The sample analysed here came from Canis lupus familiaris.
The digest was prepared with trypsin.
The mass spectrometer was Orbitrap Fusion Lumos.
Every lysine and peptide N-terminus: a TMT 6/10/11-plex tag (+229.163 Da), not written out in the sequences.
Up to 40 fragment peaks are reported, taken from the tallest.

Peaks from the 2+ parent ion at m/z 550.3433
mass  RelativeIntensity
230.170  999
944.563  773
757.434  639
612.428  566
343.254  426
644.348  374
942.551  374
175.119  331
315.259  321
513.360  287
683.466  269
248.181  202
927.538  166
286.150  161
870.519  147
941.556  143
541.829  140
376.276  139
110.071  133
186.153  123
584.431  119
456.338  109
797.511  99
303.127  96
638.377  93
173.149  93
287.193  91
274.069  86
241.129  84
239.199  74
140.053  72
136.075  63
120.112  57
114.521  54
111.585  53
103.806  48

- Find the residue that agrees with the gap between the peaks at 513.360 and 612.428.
  A difference of 99.068 is observed; it matches valine (V), residue mass 99.068.

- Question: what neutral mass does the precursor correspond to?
  A neutral mass of 1098.672 Da follows from (m/z − 1.00728) × 2.

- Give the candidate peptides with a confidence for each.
  LIGVANQR (99%)

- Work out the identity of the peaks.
  175.119 = y1, 230.170 = whole tag, 286.150 = y2-NH3, 315.259 = a1, 343.254 = b1, 456.338 = b2, 513.360 = b3, 541.829 = p-NH3^2+, 584.431 = a4, 612.428 = b4, 644.348 = y6, 683.466 = b5, 757.434 = y7, 797.511 = b6